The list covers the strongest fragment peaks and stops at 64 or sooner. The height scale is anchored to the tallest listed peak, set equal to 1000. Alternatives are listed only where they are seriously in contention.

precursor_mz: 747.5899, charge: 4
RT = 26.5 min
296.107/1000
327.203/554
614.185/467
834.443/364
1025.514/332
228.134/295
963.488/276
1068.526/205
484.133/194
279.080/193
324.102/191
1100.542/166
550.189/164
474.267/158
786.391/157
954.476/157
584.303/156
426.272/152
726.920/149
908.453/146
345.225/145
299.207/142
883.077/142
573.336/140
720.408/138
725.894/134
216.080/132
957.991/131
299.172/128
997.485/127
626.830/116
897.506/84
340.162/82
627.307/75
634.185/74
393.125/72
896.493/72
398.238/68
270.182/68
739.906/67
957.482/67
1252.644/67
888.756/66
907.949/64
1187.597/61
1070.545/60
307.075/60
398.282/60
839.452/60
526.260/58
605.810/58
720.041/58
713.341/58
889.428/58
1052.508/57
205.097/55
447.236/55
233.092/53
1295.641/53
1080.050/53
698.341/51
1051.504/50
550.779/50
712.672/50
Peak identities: 345.225 y3; 474.267 y4; 573.336 y5; 720.408 y6; 834.443 y7; 963.488 y8; 1100.542 y9; 550.779 y9++; 786.391 y13++; 907.949 y15++; 957.482 y16++; 888.756 y22+++; 324.102 b2; 484.133 b3; 605.810 y10-H2O++; 1070.545 y18-NH3++; 296.107 a2; 393.125 internal-C(+57.02)MT; 957.991 y16++ isotope
Proposed peptides:
1. C(+57.02)YC(+57.02)MTDDKVDKTLEQHENFVEVAR (confidence 99%)
PTMs: carbamidomethylation on C1 and carbamidomethylation on C3
Molecular formula: C125H195N35O44S3
Theoretical neutral mass: 2986.3259 Da
Mass error: +1.5 ppm
Intensity explained: 39%
Bonds covered: 12 of 23
Source protein: Ankyrin-1 (ANK1, P16157)
Protein positions: 1258-1281
Precursor neutral mass: 2986.330 Da
Residues the ladder does not order: C1-Y2, M4-K8, D10-K11, T12-Q15, V22-R24

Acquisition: The origin of the sample is Homo sapiens. Sample details: material: lung tissue; clinical group: adjacent non-tumor lung; method: label-free LC-MS/MS, Q Exactive, basic reversed-phase fractionation; fraction: bRPLC fraction 10. Protein cleavage by trypsin. Fragmentation by HCD.